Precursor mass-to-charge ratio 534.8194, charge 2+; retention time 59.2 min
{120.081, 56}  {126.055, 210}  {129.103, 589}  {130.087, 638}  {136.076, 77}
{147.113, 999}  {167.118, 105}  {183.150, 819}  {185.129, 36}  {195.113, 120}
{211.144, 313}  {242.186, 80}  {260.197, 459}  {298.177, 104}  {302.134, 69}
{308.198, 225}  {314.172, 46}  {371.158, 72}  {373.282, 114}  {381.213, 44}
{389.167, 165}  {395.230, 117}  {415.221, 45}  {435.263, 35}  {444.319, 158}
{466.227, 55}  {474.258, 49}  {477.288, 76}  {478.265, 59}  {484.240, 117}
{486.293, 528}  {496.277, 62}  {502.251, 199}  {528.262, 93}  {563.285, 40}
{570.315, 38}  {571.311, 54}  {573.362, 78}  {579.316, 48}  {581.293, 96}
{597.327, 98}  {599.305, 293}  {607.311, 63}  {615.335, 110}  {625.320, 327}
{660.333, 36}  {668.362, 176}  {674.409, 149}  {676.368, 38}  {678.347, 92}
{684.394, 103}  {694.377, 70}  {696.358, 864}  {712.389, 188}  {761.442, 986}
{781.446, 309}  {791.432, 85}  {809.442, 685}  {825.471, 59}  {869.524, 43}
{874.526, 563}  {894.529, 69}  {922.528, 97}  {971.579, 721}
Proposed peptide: PPLSTEALLK (confidence 99%)
Precursor error: +1.5 ppm
Matched intensity: 86%
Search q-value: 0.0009
Residues the ladder does not order: none
Annotation: 129.10 = y1-H2O, 130.09 = y1-NH3, 147.11 = y1, 167.12 = a2, 183.15 = internal PL-CO, 185.13 = internal AL, 195.11 = b2, 211.14 = internal PL, 242.19 = y2-H2O, 260.20 = y2, 298.18 = internal PLS, 302.13 = internal TEA, 308.20 = b3, 314.17 = internal EAL, 373.28 = y3, 389.17 = internal STEA, 395.23 = b4, 415.22 = internal TEAL, 444.32 = y4, 477.29 = y9-H2O++, 478.27 = b5-H2O, 486.29 = y9++, 496.28 = b5, 573.36 = y5, 597.33 = a6, 599.31 = internal PLSTEA, 607.31 = b6-H2O, 625.32 = b6, 668.36 = a7, 674.41 = y6, 678.35 = b7-H2O, 696.36 = b7, 761.44 = y7, 781.45 = a8, 791.43 = b8-H2O, 809.44 = b8, 874.53 = y8, 894.53 = a9, 922.53 = b9, 971.58 = y9

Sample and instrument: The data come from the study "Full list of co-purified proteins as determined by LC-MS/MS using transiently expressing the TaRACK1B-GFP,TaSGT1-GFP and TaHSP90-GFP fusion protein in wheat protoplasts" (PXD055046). The analysed material came from Triticum aestivum. Conditions of this sample: material: protoplasts; genotype: transient expression of TaSGT1-GFP; treatment: bait TaSGT1-GFP; time: 16 h after transfection; extract: immunoprecipitation eluate. The peptides come from proteins digested with trypsin. The technique used to fragment the peptides was HCD.